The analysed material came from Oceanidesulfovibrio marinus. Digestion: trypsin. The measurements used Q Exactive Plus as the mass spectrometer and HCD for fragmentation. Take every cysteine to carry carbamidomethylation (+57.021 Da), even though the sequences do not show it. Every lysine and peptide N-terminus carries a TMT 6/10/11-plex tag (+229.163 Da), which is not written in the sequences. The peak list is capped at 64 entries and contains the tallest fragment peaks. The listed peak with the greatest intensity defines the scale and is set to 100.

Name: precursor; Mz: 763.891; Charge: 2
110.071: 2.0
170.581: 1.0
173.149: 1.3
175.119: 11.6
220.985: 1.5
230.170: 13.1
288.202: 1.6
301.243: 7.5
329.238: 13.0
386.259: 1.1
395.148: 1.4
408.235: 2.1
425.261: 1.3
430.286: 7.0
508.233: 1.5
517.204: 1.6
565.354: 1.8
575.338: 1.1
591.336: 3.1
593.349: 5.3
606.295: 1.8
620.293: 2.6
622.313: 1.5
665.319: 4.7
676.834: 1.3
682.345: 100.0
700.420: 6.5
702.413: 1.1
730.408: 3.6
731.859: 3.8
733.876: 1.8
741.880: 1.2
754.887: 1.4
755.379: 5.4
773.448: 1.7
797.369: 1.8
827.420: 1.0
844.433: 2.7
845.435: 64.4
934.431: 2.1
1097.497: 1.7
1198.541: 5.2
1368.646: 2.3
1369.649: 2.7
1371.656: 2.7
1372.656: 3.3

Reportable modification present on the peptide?
None to report.

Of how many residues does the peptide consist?
Residue count: 10.

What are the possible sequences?
VTYHDPCHLR, very strong

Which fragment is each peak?
110.071: imm. H, 175.119: y1+, 230.170: cleaved tag, 288.202: y2+, 301.243: a1+, 329.238: b1+, 395.148: internal PCH, 408.235: y3-NH3+, 425.261: y3+, 430.286: b2+, 508.233: internal PCHL, 517.204: internal TYHD, 565.354: a3+, 575.338: b3-H2O+, 593.349: b3+, 620.293: b8++, 665.319: y5-NH3+, 676.834: b9++, 682.345: y5+, 702.413: a4+, 730.408: b4+, 754.887: precursor-H2O++, 755.379: precursor-NH3++, 797.369: y6+, 827.420: b5-H2O+, 845.435: b5+, 934.431: y7+, 1097.497: y8+, 1198.541: y9+

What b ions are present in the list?
b1, b2, b3, b4, b5, b8 and b9.